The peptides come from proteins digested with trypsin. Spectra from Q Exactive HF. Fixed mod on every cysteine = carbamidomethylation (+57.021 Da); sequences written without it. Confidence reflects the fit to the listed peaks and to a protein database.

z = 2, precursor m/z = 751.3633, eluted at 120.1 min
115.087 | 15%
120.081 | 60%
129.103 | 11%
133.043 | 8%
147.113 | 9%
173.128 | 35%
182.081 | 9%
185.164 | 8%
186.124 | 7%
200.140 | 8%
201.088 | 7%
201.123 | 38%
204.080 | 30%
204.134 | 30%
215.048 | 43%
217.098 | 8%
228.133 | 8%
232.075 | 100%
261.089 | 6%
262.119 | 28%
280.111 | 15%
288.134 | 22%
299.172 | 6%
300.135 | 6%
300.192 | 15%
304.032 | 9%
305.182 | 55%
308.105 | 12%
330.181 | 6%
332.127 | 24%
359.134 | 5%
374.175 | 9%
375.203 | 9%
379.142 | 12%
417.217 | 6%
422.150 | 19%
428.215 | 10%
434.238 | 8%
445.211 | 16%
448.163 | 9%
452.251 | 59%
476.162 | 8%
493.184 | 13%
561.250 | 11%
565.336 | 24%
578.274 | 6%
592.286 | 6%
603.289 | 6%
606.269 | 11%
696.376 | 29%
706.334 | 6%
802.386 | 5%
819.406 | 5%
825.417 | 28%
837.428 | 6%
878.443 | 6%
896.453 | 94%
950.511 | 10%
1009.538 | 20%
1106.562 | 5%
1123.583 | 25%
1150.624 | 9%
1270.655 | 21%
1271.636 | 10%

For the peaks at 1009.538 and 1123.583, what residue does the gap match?
Difference 114.045, in line with asparagine (N) (residue mass 114.043).

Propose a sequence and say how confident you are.
* ACFNIAEMLFTGK 99%

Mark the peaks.
  120.081 immonium F
  129.103 y1-H2O
  133.043 immonium C(cam)
  147.113 y1
  186.124 y2-H2O
  200.140 int NI-CO
  201.088 int AE
  204.080 a2
  204.134 y2
  228.133 int NI
  232.075 b2
  261.089 int EM
  262.119 int FN
  280.111 int CF-CO
  299.172 int NIA
  305.182 y3
  308.105 int CF
  332.127 int AEM
  374.175 int EML
  375.203 int FNI
  379.142 b3
  422.150 int CFN
  428.215 int NIAE
  434.238 y4-H2O
  445.211 int IAEM
  452.251 y4
  476.162 b4-NH3
  493.184 b4
  565.336 y5
  578.274 a5
  606.269 b5
  696.376 y6
  825.417 y7
  878.443 y8-H2O
  896.453 y8
  1009.538 y9
  1106.562 y10-NH3
  1123.583 y10
  1270.655 y11

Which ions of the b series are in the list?
b2, b3, b4 and b5.

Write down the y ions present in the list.
y1, y2, y3, y4, y5, y6, y7, y8, y9, y10 and y11.

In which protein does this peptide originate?
Beta-lactamase (HCBAA847_1261, A0AAI8MNE8), residues 255 to 267; number of other genes with the same peptide: 1.

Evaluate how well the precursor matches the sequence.
By calculation the m/z is 751.3625, which means an error of +1.0 ppm.